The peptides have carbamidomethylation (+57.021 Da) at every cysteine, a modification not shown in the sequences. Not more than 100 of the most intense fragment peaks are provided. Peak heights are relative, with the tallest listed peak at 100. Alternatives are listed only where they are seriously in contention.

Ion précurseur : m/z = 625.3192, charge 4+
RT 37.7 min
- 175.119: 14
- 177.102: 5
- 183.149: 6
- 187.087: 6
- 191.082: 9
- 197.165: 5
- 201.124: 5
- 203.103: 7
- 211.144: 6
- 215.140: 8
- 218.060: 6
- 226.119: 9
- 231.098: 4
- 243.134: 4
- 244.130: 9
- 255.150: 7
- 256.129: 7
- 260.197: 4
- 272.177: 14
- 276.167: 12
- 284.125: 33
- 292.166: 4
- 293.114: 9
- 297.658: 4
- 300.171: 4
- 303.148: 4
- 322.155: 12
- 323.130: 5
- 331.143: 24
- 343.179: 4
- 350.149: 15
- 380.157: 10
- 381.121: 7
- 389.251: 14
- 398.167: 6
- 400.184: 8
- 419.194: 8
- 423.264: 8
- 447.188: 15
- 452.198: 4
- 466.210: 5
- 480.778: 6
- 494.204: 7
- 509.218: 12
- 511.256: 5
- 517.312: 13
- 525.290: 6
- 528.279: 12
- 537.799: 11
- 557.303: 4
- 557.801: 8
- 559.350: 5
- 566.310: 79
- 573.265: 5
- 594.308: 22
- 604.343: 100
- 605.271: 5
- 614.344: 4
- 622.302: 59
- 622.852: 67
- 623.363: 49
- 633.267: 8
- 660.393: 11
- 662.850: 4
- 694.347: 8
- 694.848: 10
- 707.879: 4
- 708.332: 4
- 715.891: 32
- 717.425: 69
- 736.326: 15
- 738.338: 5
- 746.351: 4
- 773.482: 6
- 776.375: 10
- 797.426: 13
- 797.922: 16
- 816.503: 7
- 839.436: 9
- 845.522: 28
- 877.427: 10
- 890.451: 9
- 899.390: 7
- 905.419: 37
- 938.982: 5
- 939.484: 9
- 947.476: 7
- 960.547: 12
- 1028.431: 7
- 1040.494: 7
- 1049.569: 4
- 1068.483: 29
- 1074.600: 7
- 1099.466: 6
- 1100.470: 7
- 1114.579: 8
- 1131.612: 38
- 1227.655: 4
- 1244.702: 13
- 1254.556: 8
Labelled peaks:
| m/z | ion |
|---|---|
| 175.119 | y1 |
| 183.149 | int IP-CO |
| 201.124 | int IS |
| 211.144 | int IP |
| 215.140 | int LT |
| 218.060 | int CG |
| 244.130 | int DK |
| 272.177 | int WL-CO |
| 276.167 | y2 |
| 284.125 | int PGE |
| 292.166 | b2 |
| 293.114 | int EY |
| 300.171 | int WL |
| 322.155 | int YW-CO |
| 331.143 | int CGI |
| 350.149 | int YW |
| 381.121 | int YCG |
| 389.251 | y3 |
| 400.184 | int LGND |
| 423.264 | y7++ |
| 447.188 | int PGEY |
| 452.198 | b3 |
| 480.778 | y8++ |
| 494.204 | int YCGI |
| 509.218 | b4 |
| 517.312 | y4 |
| 537.799 | y9++ |
| 557.303 | y10-H2O++ |
| 557.801 | y10-NH3++ |
| 566.310 | y10++ |
| 594.308 | a5 |
| 604.343 | y5 |
| 605.271 | b5-NH3 |
| 614.344 | y11-NH3++ |
| 622.302 | b5 |
| 622.852 | y11++ |
| 633.267 | int PGEYW |
| 715.891 | y12++ |
| 717.425 | y6 |
| 746.351 | int PGEYWL |
| 776.375 | b7 |
| 797.426 | y13++ |
| 797.922 | y13++ isotope |
| 845.522 | y7 |
| 877.427 | a8 |
| 890.451 | y15++ |
| 905.419 | b8 |
| 938.982 | y16++ |
| 939.484 | y16++ isotope |
| 960.547 | y8 |
| 1040.494 | a9 |
| 1068.483 | b9 |
| 1074.600 | y9 |
| 1114.579 | y10-NH3 |
| 1131.612 | y10 |
| 1244.702 | y11 |
| 1254.556 | b10 |
Assignment: KYCGIPGEYWLGNDKISQLTR
Confidence: almost certain
Modifications: only the fixed ones
Theoretical neutral mass: 2497.2424 Da
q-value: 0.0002
Neutral mass: 2497.248 Da
Order not shown by the fragments: K1-Y2
Looks chimeric with: RTEEGYYEAITAVELK (3+, m/z 624.65): y2 260.197, y5 559.350, b5 573.265, y6 660.393, b6 736.326, y7 773.482, b7 899.390, b8 1028.431, b9 1099.466

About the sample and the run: This one is from Sus scrofa domesticus. Sample conditions: material: decellularized heart extracellular matrix hydrogel. The digest was prepared with trypsin. Instrument = Q Exactive HF; fragmentation = HCD.